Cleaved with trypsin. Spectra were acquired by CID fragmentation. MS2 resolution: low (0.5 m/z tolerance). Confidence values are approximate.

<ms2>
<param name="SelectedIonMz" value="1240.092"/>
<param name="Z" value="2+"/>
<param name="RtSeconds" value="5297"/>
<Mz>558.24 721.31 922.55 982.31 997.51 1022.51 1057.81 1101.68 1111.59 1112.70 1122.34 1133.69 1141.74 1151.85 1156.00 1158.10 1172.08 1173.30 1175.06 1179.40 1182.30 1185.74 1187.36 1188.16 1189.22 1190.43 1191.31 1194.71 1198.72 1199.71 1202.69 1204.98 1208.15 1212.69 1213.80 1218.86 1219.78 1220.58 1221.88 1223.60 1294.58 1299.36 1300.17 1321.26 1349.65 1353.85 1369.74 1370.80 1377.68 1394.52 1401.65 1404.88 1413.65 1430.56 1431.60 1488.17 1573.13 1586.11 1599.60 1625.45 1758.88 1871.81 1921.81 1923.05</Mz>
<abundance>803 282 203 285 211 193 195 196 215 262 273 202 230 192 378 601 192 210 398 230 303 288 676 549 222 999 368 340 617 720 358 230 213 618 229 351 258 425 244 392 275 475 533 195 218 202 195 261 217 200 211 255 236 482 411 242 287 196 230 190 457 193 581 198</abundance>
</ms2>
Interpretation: ELLLLENDMNALEEMYPQGEK, very likely
Modified residues: none | Monoisotopic mass: 2478.1658 Da | Cleavages seen: 5 of 20 | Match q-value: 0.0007 | Residues whose order the peaks leave open: E1-N10, E13-M15, P17-K21
Explained peaks: {"y5": 558.24, "b16": 1921.81, "b15": 1758.88, "y10": 1223.60, "b10": 1185.74, "y6": 721.31, "y11": 1294.58, "b8-H2O": 922.55, "b12": 1369.74}